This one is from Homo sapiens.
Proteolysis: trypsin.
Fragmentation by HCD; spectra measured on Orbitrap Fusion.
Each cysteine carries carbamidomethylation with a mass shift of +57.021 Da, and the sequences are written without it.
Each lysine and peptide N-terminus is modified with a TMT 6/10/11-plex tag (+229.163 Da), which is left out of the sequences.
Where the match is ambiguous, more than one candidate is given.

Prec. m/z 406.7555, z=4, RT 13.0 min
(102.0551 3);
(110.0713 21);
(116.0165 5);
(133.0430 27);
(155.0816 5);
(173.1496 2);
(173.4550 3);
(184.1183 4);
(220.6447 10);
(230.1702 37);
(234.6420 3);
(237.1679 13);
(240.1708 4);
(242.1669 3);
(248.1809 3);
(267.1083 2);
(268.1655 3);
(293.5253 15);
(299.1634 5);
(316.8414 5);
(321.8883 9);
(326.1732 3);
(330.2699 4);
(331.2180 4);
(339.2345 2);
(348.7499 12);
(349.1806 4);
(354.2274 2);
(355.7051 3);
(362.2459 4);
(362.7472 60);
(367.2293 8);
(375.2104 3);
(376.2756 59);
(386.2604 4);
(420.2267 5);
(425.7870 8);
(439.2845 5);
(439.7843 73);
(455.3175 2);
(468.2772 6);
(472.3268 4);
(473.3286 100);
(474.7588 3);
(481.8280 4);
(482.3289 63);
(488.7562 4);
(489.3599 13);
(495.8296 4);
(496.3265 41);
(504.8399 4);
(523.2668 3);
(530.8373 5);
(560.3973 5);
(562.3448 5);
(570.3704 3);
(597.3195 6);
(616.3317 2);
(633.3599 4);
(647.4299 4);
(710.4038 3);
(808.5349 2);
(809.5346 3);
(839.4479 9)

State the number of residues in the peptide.
Residues: 8.

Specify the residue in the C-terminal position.
Residue: lysine (K).

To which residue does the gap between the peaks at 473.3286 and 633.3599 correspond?
They sit 160.0313 apart, and that matches cysteine (C) with carbamidomethylation (residue mass 160.0306).

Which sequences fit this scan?
  HKPGLCPK 99%

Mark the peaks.
110.07 = imm(H), 133.04 = imm(C(cam)), 155.08 = internal-PG, 184.12 = b1^2, 230.17 = whole tag, 237.17 = y2^2, 242.17 = b2^3, 268.17 = internal-PGL, 293.53 = b4^3, 331.22 = b5^3, 339.23 = a1, 362.75 = b2^2, 367.23 = b1, 376.28 = y1, 439.78 = b4^2, 455.32 = y2-H2O, 473.33 = y2, 496.33 = b5^2, 616.33 = y3-NH3, 633.36 = y3

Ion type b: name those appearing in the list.
b1, b2, b4 and b5.

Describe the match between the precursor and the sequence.
Against the calculated m/z of 406.7548, the error is +1.8 ppm.

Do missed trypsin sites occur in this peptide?
No.

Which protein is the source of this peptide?
WAP four-disulfide core domain protein 8 (WFDC8, Q8IUA0), residues 46 to 53.